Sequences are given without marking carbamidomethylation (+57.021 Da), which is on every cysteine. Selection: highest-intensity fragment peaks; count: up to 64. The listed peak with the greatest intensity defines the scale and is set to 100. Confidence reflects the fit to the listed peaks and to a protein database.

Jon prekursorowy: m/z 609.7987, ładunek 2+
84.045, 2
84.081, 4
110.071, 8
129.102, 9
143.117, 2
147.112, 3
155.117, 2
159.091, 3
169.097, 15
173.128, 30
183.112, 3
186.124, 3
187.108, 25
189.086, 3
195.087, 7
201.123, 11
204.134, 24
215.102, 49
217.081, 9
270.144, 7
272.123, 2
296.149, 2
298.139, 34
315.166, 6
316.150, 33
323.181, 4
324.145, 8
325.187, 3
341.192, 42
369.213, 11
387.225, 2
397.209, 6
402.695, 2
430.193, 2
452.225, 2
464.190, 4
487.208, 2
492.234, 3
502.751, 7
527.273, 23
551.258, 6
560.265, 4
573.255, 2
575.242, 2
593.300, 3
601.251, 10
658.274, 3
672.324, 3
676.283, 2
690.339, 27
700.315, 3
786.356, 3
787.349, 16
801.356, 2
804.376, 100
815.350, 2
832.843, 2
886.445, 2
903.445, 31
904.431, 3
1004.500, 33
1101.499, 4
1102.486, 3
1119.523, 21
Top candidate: VDTVNYWHGK, probability 0.99
Modified residues: none
Mass error: -0.1 ppm
Matched intensity: 88%
Protein's organism: Sordaria macrospora
Labelled peaks: y(6) = 804.376, b(2) = 215.102, y(3) = 341.192, b(3)-H2O = 298.139, y(8) = 1004.500, b(3) = 316.150, y(7) = 903.445, internal-TV-CO = 173.128, y(5) = 690.339, a(2) = 187.108, y(2) = 204.134, y(4) = 527.273, y(9) = 1119.523, y(6)-NH3 = 787.349, internal-TV = 201.123, internal-NYWH = 601.251, y(1)-H2O = 129.102, internal-DT = 217.081, imm H = 110.071, internal-WH = 324.145, y(8)²⁺ = 502.751, internal-HG = 195.087, internal-TVN = 315.166, y(9)-H2O²⁺ = 551.258, b(4)-H2O = 397.209, y(9)-H2O = 1101.499, y(3)-H2O = 323.181, internal-NYW = 464.190, imm K-NH3 = 84.081, y(9)²⁺ = 560.265, internal-DT-CO = 189.086, y(2)-H2O = 186.124, internal-TV-H2O = 183.112, imm W = 159.091, y(1) = 147.112, y(9)-NH3 = 1102.486, internal-DTVN = 430.193, y(6)²⁺ = 402.695, internal-YWH = 487.208, internal-WH-CO = 296.149, y(7)²⁺ = 452.225

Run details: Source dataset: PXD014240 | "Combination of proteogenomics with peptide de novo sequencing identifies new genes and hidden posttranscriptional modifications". The sample was taken from Sordaria macrospora. Recorded for this sample: strain: R19027 (wild type); genotype: wild type; genome: PRJNA391581; material: mycelium; time: 7 days; medium: BMM liquid medium; method: trypsin digestion, pH 8. Digestion of the proteins employed trypsin.